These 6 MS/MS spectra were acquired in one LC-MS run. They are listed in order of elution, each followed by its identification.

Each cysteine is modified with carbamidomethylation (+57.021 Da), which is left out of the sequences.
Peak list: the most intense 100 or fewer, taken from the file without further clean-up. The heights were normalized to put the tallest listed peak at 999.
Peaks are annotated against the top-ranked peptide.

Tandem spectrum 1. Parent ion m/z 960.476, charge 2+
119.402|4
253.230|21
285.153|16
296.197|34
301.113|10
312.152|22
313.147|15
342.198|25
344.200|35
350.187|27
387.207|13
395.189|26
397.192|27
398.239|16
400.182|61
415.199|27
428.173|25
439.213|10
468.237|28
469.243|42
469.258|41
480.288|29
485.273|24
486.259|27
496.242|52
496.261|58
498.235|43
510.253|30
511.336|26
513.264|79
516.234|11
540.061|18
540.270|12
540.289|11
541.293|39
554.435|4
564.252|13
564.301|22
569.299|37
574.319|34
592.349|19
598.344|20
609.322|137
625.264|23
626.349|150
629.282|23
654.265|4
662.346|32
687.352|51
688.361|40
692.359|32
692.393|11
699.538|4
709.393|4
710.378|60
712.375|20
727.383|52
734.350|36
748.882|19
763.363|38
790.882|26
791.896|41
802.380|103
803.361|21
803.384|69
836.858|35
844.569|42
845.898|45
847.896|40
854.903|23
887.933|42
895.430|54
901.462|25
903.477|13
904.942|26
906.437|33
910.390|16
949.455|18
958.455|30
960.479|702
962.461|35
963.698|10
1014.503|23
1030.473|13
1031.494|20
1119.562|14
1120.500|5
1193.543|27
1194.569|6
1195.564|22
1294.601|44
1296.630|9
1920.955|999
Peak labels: 469.258 y4, 540.289 y5, 687.352 y6, 802.380 y7, 901.462 y8, 1030.473 y9, 1193.543 y10, 1294.601 y11, 342.198 b3, 513.264 b5, 626.349 b6, 727.383 b7, 845.898 y15-NH3^2, 895.430 y16-NH3^2, 439.213 b4-NH3, 496.242 b5-NH3, 609.322 b6-NH3, 709.393 b7-H2O, 710.378 b7-NH3, 485.273 a5, 960.479 precursor^2, 285.153 int. NGI, 301.113 int. ENG, 400.182 int. VENG, 688.361 y6+i, 803.384 y7+i
Peptide matches:
1. IVENGITYEVDFAQGHK, probability 99%
Mods: none; Chemical formula: C86H130N22O28; Calculated monoisotopic mass: 1918.9425 Da; Observed mass: 1918.937 Da

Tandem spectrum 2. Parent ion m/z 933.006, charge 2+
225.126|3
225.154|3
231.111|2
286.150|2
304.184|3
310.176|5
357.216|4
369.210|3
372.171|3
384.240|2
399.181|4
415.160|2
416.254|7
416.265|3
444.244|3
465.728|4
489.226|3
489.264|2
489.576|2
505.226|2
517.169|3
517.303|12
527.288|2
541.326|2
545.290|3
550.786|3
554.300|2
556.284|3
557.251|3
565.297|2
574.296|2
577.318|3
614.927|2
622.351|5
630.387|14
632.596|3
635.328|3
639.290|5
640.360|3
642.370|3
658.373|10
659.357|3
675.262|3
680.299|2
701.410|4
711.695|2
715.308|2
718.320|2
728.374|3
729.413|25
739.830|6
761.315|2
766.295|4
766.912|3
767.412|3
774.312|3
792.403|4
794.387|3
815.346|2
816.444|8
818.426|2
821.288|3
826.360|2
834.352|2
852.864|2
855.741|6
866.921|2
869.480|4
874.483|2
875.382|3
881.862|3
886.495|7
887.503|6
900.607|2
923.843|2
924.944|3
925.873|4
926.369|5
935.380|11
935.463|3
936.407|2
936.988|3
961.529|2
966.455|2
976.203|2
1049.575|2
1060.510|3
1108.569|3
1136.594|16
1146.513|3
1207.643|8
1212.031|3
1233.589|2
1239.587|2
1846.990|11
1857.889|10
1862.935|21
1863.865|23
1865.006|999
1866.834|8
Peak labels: 416.254 y3, 517.303 y4, 630.387 y5, 886.495 y7, 1049.575 y8, 1136.594 y9, 1207.643 y10, 444.244 b4, 545.290 b5, 658.373 b6, 729.413 b7, 816.444 b8, 286.150 y2-NH3, 869.480 y7-NH3, 225.154 b2-NH3, 640.360 b6-H2O, 701.410 a7, 887.503 y7+i
Peptide matches:
1. KLDSTLASYQQLTLQR, probability 90%
Mods: none; Chemical formula: C81H137N23O27; Calculated monoisotopic mass: 1864.0054 Da; Observed mass: 1863.997 Da

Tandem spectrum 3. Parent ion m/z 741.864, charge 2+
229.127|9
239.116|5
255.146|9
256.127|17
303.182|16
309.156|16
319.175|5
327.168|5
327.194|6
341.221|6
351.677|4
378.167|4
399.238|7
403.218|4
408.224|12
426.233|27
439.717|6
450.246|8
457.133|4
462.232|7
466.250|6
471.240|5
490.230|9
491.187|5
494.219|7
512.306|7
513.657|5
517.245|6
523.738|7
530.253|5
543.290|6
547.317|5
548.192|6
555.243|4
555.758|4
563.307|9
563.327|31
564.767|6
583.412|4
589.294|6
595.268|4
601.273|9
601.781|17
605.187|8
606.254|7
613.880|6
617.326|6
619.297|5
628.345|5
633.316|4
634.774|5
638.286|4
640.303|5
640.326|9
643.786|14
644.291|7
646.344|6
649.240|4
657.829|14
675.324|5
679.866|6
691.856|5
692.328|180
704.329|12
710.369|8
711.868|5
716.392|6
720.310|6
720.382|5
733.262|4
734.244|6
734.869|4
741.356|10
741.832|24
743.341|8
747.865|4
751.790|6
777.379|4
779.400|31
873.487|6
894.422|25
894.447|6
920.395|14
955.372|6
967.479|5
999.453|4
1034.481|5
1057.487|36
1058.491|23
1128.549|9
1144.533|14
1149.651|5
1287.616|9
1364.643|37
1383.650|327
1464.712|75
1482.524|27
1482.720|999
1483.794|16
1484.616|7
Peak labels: 450.246 y4, 563.327 y5, 779.400 y7, 894.422 y8, 1057.487 y9, 564.767 y10^2, 1383.650 y13, 692.328 y13^2, 426.233 b5, 589.294 b6, 704.329 b7, 920.395 b9, 229.127 y2-NH3, 555.758 y10-H2O^2, 408.224 b5-H2O, 1482.720 precursor, 256.127 int. PGT, 490.230 int. PGTAY, 1058.491 y9+i
Peptide matches:
1. VPGTAYDTDLFGAR, probability 90%
Mods: none; Chemical formula: C66H99N17O22; Calculated monoisotopic mass: 1481.7151 Da; Observed mass: 1481.713 Da

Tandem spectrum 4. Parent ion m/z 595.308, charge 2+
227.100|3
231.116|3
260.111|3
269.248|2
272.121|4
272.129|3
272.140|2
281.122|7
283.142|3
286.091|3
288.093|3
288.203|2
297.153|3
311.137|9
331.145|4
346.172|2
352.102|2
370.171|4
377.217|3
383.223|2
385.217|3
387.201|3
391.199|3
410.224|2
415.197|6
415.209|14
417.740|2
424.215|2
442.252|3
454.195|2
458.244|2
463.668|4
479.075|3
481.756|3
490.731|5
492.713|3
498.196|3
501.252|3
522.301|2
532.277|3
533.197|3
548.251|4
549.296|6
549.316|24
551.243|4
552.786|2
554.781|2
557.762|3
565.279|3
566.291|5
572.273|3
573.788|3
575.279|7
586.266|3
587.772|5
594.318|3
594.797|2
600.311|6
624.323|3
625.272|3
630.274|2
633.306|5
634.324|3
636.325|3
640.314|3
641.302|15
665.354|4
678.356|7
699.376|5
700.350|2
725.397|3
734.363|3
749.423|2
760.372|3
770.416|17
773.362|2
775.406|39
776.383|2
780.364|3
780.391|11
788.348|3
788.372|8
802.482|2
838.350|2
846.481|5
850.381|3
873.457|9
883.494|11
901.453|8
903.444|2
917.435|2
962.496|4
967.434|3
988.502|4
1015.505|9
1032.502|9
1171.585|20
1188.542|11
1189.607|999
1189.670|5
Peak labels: 549.316 y4, 678.356 y5, 775.406 y6, 415.209 b3, 641.302 b5, 788.372 b6, 901.453 b7, 1015.505 b8, 272.140 y2-NH3, 385.217 y3-NH3, 231.116 a2, 760.372 a6, 873.457 a7, 1189.607 precursor
Peptide matches:
1. [Gln->pyro-Glu]-QFRPEFLNR, probability 90%
Mods: cyclisation to pyroglutamate on the N-terminus; Chemical formula: C55H80N16O14; Calculated monoisotopic mass: 1188.6040 Da; Observed mass: 1188.601 Da

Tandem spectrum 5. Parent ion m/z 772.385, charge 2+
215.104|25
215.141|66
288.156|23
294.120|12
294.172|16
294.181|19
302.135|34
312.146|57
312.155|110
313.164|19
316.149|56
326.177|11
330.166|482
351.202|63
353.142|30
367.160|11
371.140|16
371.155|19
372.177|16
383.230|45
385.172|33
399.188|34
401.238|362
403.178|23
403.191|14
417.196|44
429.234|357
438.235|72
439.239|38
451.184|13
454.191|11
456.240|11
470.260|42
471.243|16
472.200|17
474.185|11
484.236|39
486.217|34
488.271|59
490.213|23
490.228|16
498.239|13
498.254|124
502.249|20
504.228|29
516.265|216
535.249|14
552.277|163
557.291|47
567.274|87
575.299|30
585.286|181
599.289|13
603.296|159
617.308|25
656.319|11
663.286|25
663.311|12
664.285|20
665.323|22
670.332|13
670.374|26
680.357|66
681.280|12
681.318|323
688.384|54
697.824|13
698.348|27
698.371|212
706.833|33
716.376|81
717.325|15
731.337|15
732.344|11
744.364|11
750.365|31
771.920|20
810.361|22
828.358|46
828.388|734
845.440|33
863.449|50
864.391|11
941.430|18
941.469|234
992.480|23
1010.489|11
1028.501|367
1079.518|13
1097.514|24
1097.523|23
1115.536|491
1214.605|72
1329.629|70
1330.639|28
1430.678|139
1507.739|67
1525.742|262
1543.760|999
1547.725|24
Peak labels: 294.181 y2, 351.202 y3, 438.235 y4, 552.277 y5, 681.318 y6, 828.388 y7, 941.469 y8, 471.243 y8^2, 1028.501 y9, 1115.536 y10, 1214.605 y11, 1329.629 y12, 665.323 y12^2, 1430.678 y13, 215.141 b2, 330.166 b3, 429.234 b4, 516.265 b5, 603.296 b6, 716.376 b7, 863.449 b8, 535.249 y5-NH3, 663.311 y6-H2O, 1010.489 y9-H2O, 1097.523 y10-H2O, 599.289 y11-NH3^2, 656.319 y12-H2O^2, 706.833 y13-H2O^2, 312.155 b3-H2O, 498.254 b5-H2O, 585.286 b6-H2O, 698.371 b7-H2O, 845.440 b8-H2O, 401.238 a4, 488.271 a5, 575.299 a6, 688.384 a7, 1543.760 precursor, 215.104 int. DV, 288.156 int. SSI, 302.135 int. DVS, 316.149 int. TDV, 439.239 y4+i, 1330.639 y12+i
Peptide matches:
1. LTDVSSIFENSGFK, probability 99%
Mods: none; Chemical formula: C69H106N16O24; Calculated monoisotopic mass: 1542.7566 Da; Observed mass: 1542.755 Da

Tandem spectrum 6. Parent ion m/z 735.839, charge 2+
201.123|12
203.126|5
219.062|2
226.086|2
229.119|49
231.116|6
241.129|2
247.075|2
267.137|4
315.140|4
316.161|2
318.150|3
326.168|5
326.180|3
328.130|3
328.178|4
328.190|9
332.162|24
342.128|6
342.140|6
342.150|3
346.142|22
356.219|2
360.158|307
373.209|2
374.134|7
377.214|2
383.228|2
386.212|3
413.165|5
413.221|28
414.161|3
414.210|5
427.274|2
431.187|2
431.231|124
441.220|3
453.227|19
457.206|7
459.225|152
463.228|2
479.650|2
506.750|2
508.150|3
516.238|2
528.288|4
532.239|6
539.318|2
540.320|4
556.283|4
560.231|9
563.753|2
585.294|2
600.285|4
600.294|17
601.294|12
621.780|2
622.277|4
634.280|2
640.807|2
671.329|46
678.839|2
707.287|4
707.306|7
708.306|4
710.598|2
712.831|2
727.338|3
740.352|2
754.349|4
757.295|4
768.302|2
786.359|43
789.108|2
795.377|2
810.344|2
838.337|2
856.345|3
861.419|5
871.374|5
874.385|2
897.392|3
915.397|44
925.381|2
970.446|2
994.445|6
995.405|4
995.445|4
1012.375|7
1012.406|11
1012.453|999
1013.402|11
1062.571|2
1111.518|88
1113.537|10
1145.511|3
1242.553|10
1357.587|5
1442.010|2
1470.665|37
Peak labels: 453.227 y3, 600.294 y4, 671.329 y5, 786.359 y6, 915.397 y7, 1012.453 y8, 1111.518 y9, 1242.553 y10, 621.780 y10^2, 1357.587 y11, 229.119 b2, 360.158 b3, 459.225 b4, 556.283 b5, 871.374 b8, 897.392 y7-H2O, 994.445 y8-H2O, 342.150 b3-H2O, 441.220 b4-H2O, 201.123 a2, 332.162 a3, 431.231 a4, 1470.665 precursor, 231.116 int. MV, 247.075 int. DM, 326.168 int. VPE, 342.128 int. PED, 346.142 int. DMV, 413.165 int. PEDA, 457.206 int. MVPE, 560.231 int. PEDAF, 601.294 y4+i, 995.445 y8-H2O+i
Peptide matches:
1. LDMVPEDAFFMR, probability 99%
Mods: none; Chemical formula: C66H99N15O19S2; Calculated monoisotopic mass: 1469.6683 Da; Observed mass: 1469.663 Da

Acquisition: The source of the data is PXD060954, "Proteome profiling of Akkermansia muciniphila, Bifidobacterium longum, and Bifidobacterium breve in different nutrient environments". The sample is from Akkermansia muciniphila ATCC BAA-835. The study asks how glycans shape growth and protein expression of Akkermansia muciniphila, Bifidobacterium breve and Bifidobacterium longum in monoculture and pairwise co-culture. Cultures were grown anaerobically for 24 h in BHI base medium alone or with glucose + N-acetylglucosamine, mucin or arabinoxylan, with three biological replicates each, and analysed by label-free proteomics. The sample: strain: ATCC BAA-835; treatment: monoculture; medium: BHI base medium; material: cell pellet; time: 24 h. Proteolytic enzyme: trypsin. The spectra were recorded on timsTOF Pro.